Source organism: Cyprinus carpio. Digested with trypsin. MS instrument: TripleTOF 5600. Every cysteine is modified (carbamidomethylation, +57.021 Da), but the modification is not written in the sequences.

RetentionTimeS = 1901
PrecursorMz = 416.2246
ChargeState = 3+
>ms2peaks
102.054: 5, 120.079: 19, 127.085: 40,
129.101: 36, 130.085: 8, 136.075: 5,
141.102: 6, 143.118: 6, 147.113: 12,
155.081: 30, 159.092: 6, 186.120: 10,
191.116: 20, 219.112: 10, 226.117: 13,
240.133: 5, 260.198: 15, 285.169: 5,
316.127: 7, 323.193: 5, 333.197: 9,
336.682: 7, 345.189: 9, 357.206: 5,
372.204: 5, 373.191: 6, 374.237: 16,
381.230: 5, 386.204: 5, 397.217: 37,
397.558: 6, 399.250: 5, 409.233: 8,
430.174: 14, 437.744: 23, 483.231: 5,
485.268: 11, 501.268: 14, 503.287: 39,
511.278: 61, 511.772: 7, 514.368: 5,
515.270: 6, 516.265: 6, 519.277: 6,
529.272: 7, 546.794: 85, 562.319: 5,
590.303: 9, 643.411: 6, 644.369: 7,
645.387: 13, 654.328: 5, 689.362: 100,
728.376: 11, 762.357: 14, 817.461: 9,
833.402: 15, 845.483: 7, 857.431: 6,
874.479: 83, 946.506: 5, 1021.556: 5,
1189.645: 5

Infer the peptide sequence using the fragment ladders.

In neutral form, the 3+ precursor at m/z 416.2246 has a mass of 1245.652 Da.

y ions in order from the C-terminus, measured from water plus a proton (19.018):
y1 147.113: +128.095 = K
y2 260.198: +113.085 = L/I
y3 374.237: +114.039 = N
y4 503.287: +129.050 = E
y5 689.362: +186.075 = W
y6 817.461: +128.099 = K
y7 874.479: +57.018 = G
y8 1021.556: +147.077 = F
y10 1189.645: +168.089 = a gap that could be A + P
From the last y ion to the intact peptide (MH+): 57.01 = G

b ladder as read from the N-terminus, with a proton (1.007) as the base:
b2 155.081: +154.074 = a gap that could be G + P
b3 226.117: +71.036 = A
b4 373.191: +147.074 = F

b 155.081 plus y 1189.645 differs from the neutral mass plus two protons by 97.06 = P

The matched sequence, GPAFGKWENIK, has a theoretical mass of 1245.651 Da. Caveat: nothing in these steps tells L from I.

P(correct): 0.99
Ions assigned: 102.054 [imm E], 120.079 [imm F], 127.085 [a2+], 130.085 [y1-NH3+], 147.113 [y1+], 155.081 [b2+], 159.092 [imm W], 219.112 [int. AF], 226.117 [b3+], 260.198 [y2+], 345.189 [y5++], 357.206 [y3-NH3+], 372.204 [int. GKW], 373.191 [b4+], 374.237 [y3+], 397.217 [y10+++], 409.233 [y6++], 430.174 [int. WEN], 437.744 [y7++], 485.268 [y4-H2O+], 503.287 [y4+], 511.278 [y8++], 546.794 [y9++], 689.362 [y5+], 817.461 [y6+], 874.479 [y7+], 1021.556 [y8+], 1189.645 [y10+]